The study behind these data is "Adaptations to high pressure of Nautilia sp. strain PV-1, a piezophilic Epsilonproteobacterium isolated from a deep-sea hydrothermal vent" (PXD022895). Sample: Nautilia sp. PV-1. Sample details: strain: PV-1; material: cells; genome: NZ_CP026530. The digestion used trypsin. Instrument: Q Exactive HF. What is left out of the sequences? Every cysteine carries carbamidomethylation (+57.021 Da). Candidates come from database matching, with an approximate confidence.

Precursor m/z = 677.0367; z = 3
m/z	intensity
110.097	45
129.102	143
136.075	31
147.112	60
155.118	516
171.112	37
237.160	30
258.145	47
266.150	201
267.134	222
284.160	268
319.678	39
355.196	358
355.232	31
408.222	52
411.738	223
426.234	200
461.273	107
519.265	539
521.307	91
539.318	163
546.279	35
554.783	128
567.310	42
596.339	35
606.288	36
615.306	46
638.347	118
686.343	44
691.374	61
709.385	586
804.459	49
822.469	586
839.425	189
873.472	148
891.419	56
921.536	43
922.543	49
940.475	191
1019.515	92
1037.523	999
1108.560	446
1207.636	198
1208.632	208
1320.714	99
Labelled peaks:
ion	m/z
y1 +K	147.112
y7	839.425
y8 +T	940.475
y9 +P	1037.523
y9++	519.265
y10 +A	1108.560
y10++	554.783
y11 +V	1207.636
y12 +I	1320.714
y17++	873.472
b2 +[Delta:H(2)C(2)]-EK	284.160
b5 +PSV	567.310
b6 +A	638.347
b6++	319.678
b7 +A	709.385
b7++	355.196
b8 +I	822.469
b8++	411.738
b9 +V	921.536
b9++	461.273
y1-H2O	129.102
y2-H2O	258.145
y9-H2O	1019.515
b2-H2O	266.150
b2-NH3	267.134
b7-H2O	691.374
b8-H2O	804.459
a5	539.318
int VA	171.112
int VAAI	355.232
int PSVAA	426.234
int PTSSNK	615.306
b9 iso1	922.543
y11 iso1	1208.632
What it could be:
#1 [Delta:H(2)C(2)]-EKPSVAAIVAPTSSNKFEK 0.85
PTMs: an acetaldehyde adduct on the N-terminus
Matched intensity: 88%
Bonds covered: 10 of 18
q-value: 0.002
Protein: ATP-citrate synthase (ATP-citrate (Pro-S-)-lyase) (NAMH_0714, B9L917)
Measured neutral mass: 2028.088 Da
Order taken from the database: E1-K2, P3-V5, S13-E18